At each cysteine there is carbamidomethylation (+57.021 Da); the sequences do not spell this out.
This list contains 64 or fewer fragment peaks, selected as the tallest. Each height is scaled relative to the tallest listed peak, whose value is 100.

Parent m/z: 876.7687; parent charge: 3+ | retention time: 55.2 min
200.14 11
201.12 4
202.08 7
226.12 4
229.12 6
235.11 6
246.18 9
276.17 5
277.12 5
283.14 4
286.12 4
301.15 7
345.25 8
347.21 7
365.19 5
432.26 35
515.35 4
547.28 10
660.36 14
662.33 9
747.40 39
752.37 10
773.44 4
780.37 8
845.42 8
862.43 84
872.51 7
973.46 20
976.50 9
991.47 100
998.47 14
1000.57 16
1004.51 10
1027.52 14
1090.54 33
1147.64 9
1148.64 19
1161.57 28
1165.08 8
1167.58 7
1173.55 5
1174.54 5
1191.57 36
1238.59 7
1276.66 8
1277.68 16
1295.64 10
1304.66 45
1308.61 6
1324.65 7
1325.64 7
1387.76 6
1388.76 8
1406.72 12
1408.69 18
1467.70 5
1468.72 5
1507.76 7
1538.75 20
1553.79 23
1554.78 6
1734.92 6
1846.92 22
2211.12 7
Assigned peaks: internal-VT at 201.12 | b2 at 202.08 | internal-VE at 229.12 | internal-YA at 235.11 | y2 at 276.17 | b3-H2O at 283.14 | b3 at 301.15 | y7-H2O²⁺ at 365.19 | y4 at 432.26 | y5 at 547.28 | y6 at 660.36 | y7 at 747.40 | a8 at 752.37 | b8 at 780.37 | y8 at 862.43 | y9-H2O at 973.46 | y9 at 991.47 | y10 at 1090.54 | y11 at 1161.57 | b13-NH3 at 1174.54 | b13 at 1191.57 | a14 at 1276.66 | b14 at 1304.66 | y12 at 1324.65 | b16 at 1538.75
Candidate: NSVGVGEHPVTGGIYAVEN(deam)SIDGVTR
Conf.: 99%
PTMs: deamidation on N19
Formula: C112H178N32O41
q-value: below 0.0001
Protein match: Pyrroloquinoline quinone-dependent pyranose dehydrogenase beta-propeller domain-containing protein (SMACR_09305, A0A8S8ZWW0)
Precursor neutral mass: 2627.284 Da

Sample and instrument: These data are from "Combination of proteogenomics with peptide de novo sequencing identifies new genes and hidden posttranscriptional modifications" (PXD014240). The biological material was derived from Sordaria macrospora. Sample details: strain: R19027 (wild type); genotype: wild type; genome: PRJNA391581; material: mycelium; time: 7 days; medium: BMM liquid medium; method: trypsin digestion, pH 8. The proteins had been digested by trypsin.